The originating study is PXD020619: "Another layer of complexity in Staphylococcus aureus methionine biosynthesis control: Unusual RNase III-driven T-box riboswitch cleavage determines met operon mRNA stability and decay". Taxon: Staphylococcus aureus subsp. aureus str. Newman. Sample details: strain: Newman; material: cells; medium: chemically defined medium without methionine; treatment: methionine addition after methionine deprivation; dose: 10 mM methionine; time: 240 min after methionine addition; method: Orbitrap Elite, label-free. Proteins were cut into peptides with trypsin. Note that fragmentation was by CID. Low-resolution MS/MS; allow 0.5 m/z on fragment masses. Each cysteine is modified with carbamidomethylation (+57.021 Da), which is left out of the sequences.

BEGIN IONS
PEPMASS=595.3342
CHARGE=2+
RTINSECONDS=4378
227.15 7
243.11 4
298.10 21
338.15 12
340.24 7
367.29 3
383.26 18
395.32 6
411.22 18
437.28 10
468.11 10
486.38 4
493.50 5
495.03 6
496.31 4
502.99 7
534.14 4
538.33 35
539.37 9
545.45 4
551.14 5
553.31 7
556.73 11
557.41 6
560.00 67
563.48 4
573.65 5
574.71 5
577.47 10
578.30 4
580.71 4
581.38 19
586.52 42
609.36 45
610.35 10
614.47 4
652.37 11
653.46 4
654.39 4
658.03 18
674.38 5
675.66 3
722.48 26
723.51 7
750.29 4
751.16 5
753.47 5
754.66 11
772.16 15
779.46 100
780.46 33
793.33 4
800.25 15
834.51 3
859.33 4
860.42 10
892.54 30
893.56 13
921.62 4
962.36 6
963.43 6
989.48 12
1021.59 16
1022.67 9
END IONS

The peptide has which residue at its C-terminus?
R, arginine.

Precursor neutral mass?
In daltons, 1188.654, from (m/z − 1.00728) × 2.

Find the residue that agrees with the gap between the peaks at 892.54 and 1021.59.
The residue mass of glutamate (E) is 129.04, which matches the gap of 129.05.

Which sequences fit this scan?
1) APEIGLATVYR | 0.99

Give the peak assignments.
y2 +YR (338.15), y3 +V (437.28), y4 +T (538.33), y5 +A (609.36), y6 +L (722.48), y7 +G (779.46), y8 +I (892.54), y9 +E (1021.59), y10^2+ +P (560.00), b3 +APE (298.10), b4 +I (411.22), b6 +GL (581.38), b7 +A (652.37), b8 +T (753.47), b6-18 (563.48), b9-18 (834.51), a4 (383.26), a6 (553.31), precursor-18^2+ (586.52), y4 13C (539.37), y5 13C (610.35), b7 13C (653.46), y6 13C (723.51), y7 13C (780.46), y8 13C (893.56), y9 13C (1022.67)

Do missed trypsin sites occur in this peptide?
No missed sites.

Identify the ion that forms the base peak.
The ion at m/z 779.46 is y7, corresponding to the last 7 residues (GLATVYR), charge 1+.